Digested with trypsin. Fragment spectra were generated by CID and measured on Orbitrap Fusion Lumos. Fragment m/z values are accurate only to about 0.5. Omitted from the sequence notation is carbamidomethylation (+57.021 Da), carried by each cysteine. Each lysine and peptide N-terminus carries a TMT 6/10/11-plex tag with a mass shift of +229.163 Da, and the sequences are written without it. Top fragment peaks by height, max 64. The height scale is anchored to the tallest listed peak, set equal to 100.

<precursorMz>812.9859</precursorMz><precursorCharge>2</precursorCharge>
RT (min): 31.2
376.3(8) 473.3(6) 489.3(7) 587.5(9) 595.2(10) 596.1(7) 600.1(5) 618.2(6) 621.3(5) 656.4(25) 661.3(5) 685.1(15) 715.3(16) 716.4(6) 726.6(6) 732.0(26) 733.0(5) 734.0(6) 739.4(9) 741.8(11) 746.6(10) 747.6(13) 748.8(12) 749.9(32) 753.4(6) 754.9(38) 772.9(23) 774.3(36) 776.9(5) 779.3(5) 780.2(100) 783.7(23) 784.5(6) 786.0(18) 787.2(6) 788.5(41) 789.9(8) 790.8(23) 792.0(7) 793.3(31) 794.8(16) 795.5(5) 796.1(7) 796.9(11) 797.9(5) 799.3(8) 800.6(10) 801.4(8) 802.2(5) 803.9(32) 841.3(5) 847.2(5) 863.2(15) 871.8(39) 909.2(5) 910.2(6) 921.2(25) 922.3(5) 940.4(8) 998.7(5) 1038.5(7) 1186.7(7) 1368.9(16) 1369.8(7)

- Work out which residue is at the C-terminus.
  Lysine (K)

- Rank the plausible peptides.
  KS[Phospho]PGVEIK
Match confidence: 0.99

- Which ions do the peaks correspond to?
  376.3 y1
587.5 b1
726.6 a2
754.9 b2
774.3 y5
803.9 p-18(2+)
871.8 y6

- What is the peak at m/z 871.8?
  m/z 871.8: y6, the last 6 residues (PGVEIK), charge 1+.

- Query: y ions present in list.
  y1, y5 and y6.